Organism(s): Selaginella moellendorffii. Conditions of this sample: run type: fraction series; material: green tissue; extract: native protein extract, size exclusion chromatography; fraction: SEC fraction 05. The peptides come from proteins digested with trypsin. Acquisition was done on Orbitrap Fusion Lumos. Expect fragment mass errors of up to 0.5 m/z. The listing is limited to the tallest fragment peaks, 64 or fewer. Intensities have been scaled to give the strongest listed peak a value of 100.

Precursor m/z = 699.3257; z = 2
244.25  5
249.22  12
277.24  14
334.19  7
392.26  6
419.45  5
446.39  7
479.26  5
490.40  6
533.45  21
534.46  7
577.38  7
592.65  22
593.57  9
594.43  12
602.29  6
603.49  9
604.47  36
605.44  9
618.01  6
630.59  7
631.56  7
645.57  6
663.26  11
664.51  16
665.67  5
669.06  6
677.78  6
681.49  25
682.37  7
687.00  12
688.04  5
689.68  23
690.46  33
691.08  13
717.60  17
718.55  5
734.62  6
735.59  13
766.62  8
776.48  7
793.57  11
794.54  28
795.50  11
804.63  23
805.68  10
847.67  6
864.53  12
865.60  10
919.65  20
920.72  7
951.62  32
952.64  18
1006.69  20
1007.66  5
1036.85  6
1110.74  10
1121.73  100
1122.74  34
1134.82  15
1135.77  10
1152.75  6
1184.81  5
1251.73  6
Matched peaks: 446.39 [y4] | 533.45 [y5] | 604.47 [y6] | 717.60 [y7] | 804.63 [y8] | 919.65 [y9] | 1006.69 [y10] | 1121.73 [y11] | 277.24 [b2] | 392.26 [b3] | 479.26 [b4] | 594.43 [b5] | 681.49 [b6] | 794.54 [b7] | 1251.73 [b12] | 577.38 [b5-NH3] | 776.48 [b7-H2O] | 847.67 [b8-H2O] | 249.22 [a2] | 1152.75 [a11] | 690.46 [precursor-H2O++] | 534.46 [y5 isotope] | 605.44 [y6 isotope] | 682.37 [b6 isotope] | 718.55 [y7 isotope] | 795.50 [b7 isotope] | 805.68 [y8 isotope] | 920.72 [y9 isotope] | 1007.66 [y10 isotope] | 1122.74 [y11 isotope]
Best match: FEDSDSLASDIAK
Certainty: 99%
Chemical formula: C59H92N14O25
Calculated monoisotopic mass: 1396.6358 Da
Matched intensity: 59%
Bond coverage: 9 of 12
Protein match: Uncharacterized protein (SELMODRAFT_443274, D8S020)
Organism: Selaginella moellendorffii
Stretches of unproven order: F1-E2, D10-A12